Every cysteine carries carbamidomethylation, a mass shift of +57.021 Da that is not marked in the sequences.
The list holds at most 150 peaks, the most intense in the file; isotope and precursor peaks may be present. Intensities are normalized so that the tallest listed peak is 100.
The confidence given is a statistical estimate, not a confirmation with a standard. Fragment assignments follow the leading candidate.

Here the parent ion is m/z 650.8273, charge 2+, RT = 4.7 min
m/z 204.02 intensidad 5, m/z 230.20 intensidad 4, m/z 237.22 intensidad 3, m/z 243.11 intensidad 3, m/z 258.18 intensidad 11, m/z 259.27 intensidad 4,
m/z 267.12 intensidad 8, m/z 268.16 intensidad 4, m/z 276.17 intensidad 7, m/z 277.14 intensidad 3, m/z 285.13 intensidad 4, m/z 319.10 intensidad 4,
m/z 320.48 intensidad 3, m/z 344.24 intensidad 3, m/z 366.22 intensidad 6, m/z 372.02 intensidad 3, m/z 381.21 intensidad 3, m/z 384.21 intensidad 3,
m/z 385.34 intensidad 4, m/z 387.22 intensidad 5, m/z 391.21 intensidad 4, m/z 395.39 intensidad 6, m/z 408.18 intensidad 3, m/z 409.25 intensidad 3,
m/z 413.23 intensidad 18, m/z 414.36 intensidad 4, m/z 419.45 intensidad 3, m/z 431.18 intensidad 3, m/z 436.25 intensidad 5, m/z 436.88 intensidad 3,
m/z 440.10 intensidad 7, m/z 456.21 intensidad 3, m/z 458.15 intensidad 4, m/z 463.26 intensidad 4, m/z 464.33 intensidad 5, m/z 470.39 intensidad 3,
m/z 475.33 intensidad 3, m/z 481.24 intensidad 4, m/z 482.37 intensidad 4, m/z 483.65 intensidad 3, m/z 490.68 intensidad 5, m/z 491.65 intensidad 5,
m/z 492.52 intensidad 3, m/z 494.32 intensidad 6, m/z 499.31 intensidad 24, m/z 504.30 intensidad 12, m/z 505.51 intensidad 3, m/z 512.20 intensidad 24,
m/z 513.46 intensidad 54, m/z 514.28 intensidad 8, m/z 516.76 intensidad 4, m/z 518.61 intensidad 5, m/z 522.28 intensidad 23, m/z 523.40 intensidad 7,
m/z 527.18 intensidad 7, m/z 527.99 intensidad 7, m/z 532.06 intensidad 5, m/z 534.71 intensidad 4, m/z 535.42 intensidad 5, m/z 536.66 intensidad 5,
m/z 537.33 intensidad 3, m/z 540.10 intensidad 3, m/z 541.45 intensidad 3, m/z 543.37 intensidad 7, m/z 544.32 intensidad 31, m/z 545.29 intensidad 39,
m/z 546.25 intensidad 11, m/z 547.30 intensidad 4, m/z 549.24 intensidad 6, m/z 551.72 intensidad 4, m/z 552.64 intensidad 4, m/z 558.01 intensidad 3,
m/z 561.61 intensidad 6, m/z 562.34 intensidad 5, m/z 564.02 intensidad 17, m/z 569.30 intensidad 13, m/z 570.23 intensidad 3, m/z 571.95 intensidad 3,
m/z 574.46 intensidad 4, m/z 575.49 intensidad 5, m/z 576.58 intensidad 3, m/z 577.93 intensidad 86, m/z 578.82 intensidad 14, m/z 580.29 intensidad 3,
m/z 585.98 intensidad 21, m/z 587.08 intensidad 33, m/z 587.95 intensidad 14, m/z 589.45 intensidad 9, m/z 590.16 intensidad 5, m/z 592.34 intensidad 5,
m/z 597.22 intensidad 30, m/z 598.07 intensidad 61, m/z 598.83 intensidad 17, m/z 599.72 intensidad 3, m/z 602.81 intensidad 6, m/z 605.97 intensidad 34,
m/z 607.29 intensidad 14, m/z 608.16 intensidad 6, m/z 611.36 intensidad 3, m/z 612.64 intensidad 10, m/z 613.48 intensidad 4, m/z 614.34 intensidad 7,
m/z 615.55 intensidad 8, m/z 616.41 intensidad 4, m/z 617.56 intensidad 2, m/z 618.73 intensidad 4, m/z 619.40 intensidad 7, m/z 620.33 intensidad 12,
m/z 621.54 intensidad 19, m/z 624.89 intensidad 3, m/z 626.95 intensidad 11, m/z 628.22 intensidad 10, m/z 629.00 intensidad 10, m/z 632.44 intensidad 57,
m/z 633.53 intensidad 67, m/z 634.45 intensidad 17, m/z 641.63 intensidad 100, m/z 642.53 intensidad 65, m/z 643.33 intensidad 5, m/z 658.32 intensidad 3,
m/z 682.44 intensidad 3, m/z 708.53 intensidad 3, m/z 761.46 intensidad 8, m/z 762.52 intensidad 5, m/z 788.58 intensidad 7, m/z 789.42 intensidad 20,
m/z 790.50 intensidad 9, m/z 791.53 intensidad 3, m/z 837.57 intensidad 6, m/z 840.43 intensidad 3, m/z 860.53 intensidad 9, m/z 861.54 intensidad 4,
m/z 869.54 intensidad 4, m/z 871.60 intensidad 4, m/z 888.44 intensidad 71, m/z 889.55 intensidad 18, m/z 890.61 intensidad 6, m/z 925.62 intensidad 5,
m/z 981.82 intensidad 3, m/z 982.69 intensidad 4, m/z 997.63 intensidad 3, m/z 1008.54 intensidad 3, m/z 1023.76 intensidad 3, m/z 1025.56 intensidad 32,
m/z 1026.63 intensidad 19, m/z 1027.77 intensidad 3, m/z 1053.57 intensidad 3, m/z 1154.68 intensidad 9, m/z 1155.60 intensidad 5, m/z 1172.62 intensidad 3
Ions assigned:
- y2, 276.17
- y3, 413.23
- y4, 512.20
- y5, 611.36
- y6, 682.44
- y8, 925.62
- y10, 1053.57
- b3, 319.10
- b8, 789.42
- b9, 888.44
- b10, 1025.56
- b10++, 513.46
- b11, 1154.68
- b11++, 577.93
- y2-H2O, 258.18
- y4-H2O, 494.32
- p-H2O++, 641.63
- y3 M+1, 414.36
- b8 M+1, 790.50
- b9 M+1, 889.55
- b10 M+1, 1026.63
- b11 M+1, 1155.60
Possible identities:
  CSAGSRAVVHEK - probable
PTMs: only the fixed ones; Elemental formula: C52H89N19O18S; Mass error: +3.6 ppm; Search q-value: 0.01; Source protein: 1-pyrroline-5-carboxylate dehydrogenase 2 (putC, P94391); Protein positions: 320-331; Organism: Bacillus subtilis; Observed mass: 1299.640 Da; Residues whose order the peaks leave open: C1-S2, S5-R6

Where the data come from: The biological source of the sample is Bacillus subtilis subsp. subtilis str. 168. Recorded for this sample: strain: 168 trp+; material: cells (intracellular proteins); extract: Lys-C digest; method: LTQ Orbitrap Elite, CID. These are CID spectra. Fragments were measured at unit resolution, so match them within 0.5 m/z.